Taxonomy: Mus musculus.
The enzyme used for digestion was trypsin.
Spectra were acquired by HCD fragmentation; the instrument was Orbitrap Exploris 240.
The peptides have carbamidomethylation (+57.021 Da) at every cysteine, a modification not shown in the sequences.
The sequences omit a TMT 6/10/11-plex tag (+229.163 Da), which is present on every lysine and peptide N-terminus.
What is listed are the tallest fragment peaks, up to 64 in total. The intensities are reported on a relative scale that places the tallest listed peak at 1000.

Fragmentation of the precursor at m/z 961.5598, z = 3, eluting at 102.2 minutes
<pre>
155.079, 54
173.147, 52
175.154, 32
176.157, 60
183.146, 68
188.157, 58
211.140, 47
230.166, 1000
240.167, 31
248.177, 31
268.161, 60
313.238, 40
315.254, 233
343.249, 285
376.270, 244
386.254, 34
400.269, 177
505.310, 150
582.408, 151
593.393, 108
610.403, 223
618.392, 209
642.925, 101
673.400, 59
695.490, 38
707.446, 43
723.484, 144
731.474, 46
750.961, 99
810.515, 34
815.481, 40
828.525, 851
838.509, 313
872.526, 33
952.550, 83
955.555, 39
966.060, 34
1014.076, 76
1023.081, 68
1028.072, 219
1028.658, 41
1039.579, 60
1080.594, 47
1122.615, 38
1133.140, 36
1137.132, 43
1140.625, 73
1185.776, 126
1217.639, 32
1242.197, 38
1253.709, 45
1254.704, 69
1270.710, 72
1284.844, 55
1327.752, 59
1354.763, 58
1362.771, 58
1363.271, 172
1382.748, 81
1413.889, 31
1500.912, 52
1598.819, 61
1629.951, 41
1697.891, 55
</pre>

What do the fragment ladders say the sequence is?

Taking the precursor at m/z 961.5598 with its charge of 3+, we get a neutral mass of 2881.658 Da.

From the C-terminus, the y series, with water plus one proton (19.018) as its origin:
y1 376.270: +357.252 = K(+229.16)
y2 505.310: +129.040 = E
y3 618.392: +113.082 = L/I
y4 731.474: +113.082 = L/I
y5 828.525: +97.051 = P
y6 1185.776: +357.251 = K(+229.16)
y7 1284.844: +99.068 = V
y8 1413.889: +129.045 = E
y9 1500.912: +87.023 = S
y10 1629.951: +129.039 = a mass that would fit E
Delta mass, final y ion to intact peptide (MH+): 1252.71 = an unresolved gap

We read the b series from the N-terminus, starting from a proton (1.007):
b1 343.249: +342.242 = L/I with the terminal +229.16
b2 400.269: +57.020 = G
b4 610.403: +210.134 = possibly L/I + P (order not shown)
b5 723.484: +113.081 = L/I
b6 838.509: +115.025 = D
b7 952.550: +114.041 = N
b8 1039.579: +87.029 = S
b9 1140.625: +101.046 = T
b10 1253.709: +113.084 = L/I
b11 1382.748: +129.039 = a mass that would fit E
b13 1598.819: +216.071 = possibly D + T, or E + S (order not shown)
b14 1697.891: +99.072 = V

From these steps alone: LG(210.134 Da)LDNSTL(129.039 Da)SEVKPLLEK. Read L as L or I.

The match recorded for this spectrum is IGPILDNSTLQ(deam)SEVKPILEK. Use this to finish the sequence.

PI accounts for the 210.134 gap (calc. 210.137).
Q(deam) accounts for the 129.039 gap (calc. 129.043).
Calculated mass 2881.698 Da; observed 2881.658 Da.

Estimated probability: 0.99
Explained peaks:
155.079 internal-GP
183.146 internal-PI-CO
211.140 internal-PI
230.166 cleaved tag
268.161 internal-GPI
315.254 a1
343.249 b1
376.270 y1
400.269 b2
505.310 y2
582.408 a4
593.393 y6(2+)
610.403 b4
618.392 y3
642.925 y7(2+)
673.400 internal-SEVK
695.490 a5
707.446 y8(2+)
723.484 b5
731.474 y4
750.961 y9(2+)
810.515 y5-H2O
815.481 y10(2+)
828.525 y5
838.509 b6
952.550 b7
955.555 p-H2O(3+)
966.060 y13(2+)
1014.076 y14-H2O(2+)
1023.081 y14(2+)
1028.072 b15(2+)
1039.579 b8
1080.594 y15(2+)
1122.615 b9-H2O
1133.140 b17(2+)
1137.132 y16(2+)
1140.625 b9
1185.776 y6
1242.197 y18(2+)
1253.709 b10
1254.704 b10+i
1270.710 y19(2+)
1284.844 y7
1354.763 a11
1382.748 b11
1413.889 y8
1500.912 y9
1598.819 b13
1629.951 y10
1697.891 b14